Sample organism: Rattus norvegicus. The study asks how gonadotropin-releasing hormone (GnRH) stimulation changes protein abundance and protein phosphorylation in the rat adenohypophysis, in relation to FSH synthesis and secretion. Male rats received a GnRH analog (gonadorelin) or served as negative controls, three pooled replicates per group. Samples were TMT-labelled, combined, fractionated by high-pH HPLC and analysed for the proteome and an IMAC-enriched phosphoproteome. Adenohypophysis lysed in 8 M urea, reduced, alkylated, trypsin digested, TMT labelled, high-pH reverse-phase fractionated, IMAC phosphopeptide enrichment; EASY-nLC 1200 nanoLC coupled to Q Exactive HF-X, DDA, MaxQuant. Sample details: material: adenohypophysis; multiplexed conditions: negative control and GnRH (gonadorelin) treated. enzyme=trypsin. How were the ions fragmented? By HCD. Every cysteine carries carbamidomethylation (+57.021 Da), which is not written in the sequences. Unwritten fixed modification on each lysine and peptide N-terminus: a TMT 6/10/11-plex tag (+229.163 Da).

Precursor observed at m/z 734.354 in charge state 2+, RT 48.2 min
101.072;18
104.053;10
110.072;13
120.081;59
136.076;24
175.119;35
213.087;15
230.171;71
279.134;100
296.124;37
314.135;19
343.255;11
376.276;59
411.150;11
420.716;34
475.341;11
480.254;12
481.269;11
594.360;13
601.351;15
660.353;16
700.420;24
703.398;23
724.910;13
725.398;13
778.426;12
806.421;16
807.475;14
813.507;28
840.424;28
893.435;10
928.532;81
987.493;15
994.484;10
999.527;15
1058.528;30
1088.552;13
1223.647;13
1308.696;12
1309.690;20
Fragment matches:
imm M	104.053
imm H	110.072
imm F	120.081
imm Y	136.076
tag ion	230.171
y2	279.134
b5^2	420.716
b2	481.269
b3	594.360
b4	725.398
b5	840.424
b6	987.493
b7	1058.528
Sequence: HNIMDFAMPY - confident, 99%
Chemical formula: C64[13C]4H99N14[15N]O17S2; Calculated monoisotopic mass: 1466.6889 Da; Intensity explained: 43%; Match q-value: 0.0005; From protein: Clathrin heavy chain 1 (Cltc, P11442); Location: 1589-1598; Measured neutral mass: 1466.693 Da; Peptide ends: one end was not made by the enzyme